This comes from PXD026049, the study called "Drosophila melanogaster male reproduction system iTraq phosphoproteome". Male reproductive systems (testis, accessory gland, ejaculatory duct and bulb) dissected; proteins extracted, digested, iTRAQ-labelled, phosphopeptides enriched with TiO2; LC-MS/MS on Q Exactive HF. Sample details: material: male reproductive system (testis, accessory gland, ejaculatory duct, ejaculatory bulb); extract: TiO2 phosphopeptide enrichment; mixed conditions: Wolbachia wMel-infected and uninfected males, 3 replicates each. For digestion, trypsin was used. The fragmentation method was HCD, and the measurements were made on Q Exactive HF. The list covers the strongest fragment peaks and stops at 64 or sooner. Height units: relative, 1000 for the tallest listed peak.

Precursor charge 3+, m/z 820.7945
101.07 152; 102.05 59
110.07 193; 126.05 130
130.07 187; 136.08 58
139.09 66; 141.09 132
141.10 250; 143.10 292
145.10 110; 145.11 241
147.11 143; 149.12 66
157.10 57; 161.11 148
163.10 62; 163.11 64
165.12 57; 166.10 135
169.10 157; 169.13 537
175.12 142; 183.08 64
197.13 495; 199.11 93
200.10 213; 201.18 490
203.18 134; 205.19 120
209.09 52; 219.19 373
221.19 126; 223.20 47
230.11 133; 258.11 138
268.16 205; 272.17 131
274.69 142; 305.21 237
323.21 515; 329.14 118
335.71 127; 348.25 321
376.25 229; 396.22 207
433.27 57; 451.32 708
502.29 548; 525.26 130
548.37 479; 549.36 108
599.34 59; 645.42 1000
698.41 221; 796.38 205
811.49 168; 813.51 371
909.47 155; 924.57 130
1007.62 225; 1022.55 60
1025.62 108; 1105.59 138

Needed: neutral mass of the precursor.
Evaluating 3 × (m/z − 1.00728) gives 2459.362 Da.

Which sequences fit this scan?
(itraq8)-AGS(ph)PVILTPVAQEPAPPK(itraq8) (prob. 99%)

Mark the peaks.
y3 = 645.42, y1 = 451.32, b3-H3PO4 = 502.29, internal-PV-CO = 169.13, y3^2 = 323.21, internal-PV = 197.13, y2 = 548.37, y5 = 813.51, a1 = 348.25, internal-PA-CO = 141.10, cleaved tag = 305.21, b1 = 376.25, b5-H3PO4 = 698.41, internal-AQ = 200.10, internal-PVAQ = 396.22, b5 = 796.38, internal-PVA = 268.16, b6-H3PO4 = 811.49, internal-PA = 169.10, b6 = 909.47, imm. Q = 101.07, y2^2 = 274.69, internal-QE = 258.11, b8-H2O = 1105.59, internal-QE-CO = 230.11, internal-PVAQE = 525.26, b7-H3PO4 = 924.57, internal-AQE = 329.14, b8-H3PO4 = 1025.62, internal-TP = 199.11, b7 = 1022.55, b4-H3PO4 = 599.34, imm. E = 102.05, b2 = 433.27